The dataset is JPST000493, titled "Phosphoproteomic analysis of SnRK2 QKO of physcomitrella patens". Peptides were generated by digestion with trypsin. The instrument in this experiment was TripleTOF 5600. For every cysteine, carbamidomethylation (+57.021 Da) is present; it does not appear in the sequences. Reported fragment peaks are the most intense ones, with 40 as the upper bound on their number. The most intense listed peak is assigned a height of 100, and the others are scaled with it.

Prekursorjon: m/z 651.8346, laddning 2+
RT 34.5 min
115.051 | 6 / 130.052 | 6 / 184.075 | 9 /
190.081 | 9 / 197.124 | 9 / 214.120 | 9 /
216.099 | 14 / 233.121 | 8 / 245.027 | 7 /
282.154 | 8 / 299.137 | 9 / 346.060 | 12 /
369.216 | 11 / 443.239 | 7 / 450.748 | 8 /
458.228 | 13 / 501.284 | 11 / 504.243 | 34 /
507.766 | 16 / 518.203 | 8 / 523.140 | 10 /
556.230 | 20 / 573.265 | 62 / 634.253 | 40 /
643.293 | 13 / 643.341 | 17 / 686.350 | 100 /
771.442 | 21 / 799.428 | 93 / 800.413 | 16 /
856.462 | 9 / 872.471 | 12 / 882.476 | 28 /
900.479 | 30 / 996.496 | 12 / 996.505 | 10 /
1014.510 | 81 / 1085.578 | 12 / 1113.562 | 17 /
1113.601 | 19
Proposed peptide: RSVDDLITNVGGG
How sure: 99%
Explained intensity: 68% | Peptide ends: one end was not made by the enzyme | Residues the ladder does not order: R1-D4
Ions assigned: 115.051 y2-18, 190.081 y3, 214.120 internal-NV, 216.099 internal-TN, 450.748 b8^2, 458.228 b4, 504.243 y6, 507.766 b9^2, 556.230 b5-17, 573.265 b5, 686.350 b6, 771.442 a7, 799.428 b7, 882.476 b8-18, 900.479 b8, 996.505 b9-18, 1014.510 b9, 1113.601 b10